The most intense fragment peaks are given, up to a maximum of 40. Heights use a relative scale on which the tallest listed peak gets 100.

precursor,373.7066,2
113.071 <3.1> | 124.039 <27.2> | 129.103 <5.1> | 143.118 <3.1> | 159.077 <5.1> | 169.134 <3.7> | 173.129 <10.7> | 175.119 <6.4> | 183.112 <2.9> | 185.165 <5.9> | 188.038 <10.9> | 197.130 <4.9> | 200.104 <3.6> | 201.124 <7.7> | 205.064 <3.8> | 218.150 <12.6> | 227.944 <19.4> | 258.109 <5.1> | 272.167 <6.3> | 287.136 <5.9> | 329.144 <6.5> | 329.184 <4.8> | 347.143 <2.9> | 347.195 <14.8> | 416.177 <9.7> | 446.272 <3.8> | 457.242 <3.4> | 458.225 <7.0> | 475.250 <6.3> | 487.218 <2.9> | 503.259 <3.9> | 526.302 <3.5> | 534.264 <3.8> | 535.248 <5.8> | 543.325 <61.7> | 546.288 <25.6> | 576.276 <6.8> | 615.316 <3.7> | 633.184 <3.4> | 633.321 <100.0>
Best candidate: ISAQEAK
How sure: 98%
PTMs: none; Formula: C31H55N9O12; Calculated mass: 745.3970 Da; Bonds covered: 5 of 6; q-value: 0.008; Neutral mass: 745.399 Da; Order taken from the database: A6-K7
Annotated peaks: 633.321: y6, 546.288: y5, 347.195: y3, 218.150: y2, 173.129: a2, 416.177: internal SAQE, 201.124: b2, 458.225: y4-NH3, 329.144: internal AQE, 475.250: y4, 287.136: internal SAQ, 129.103: y1-H2O, 258.109: internal QE, 159.077: internal SA, 329.184: y3-H2O, 615.316: y6-H2O, 200.104: internal AQ, 457.242: y4-H2O, 183.112: b2-H2O

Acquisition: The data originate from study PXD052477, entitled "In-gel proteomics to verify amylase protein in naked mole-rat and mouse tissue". The study covers Mus musculus and Heterocephalus glaber. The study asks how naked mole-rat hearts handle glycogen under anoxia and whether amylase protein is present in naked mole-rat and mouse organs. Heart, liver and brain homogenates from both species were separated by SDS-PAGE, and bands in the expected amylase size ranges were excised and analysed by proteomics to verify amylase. Conditions of this sample: extract: in-gel tryptic digest. Protein cleavage by trypsin. Tandem mass spectra were obtained on Orbitrap Exploris 480 by means of HCD fragmentation.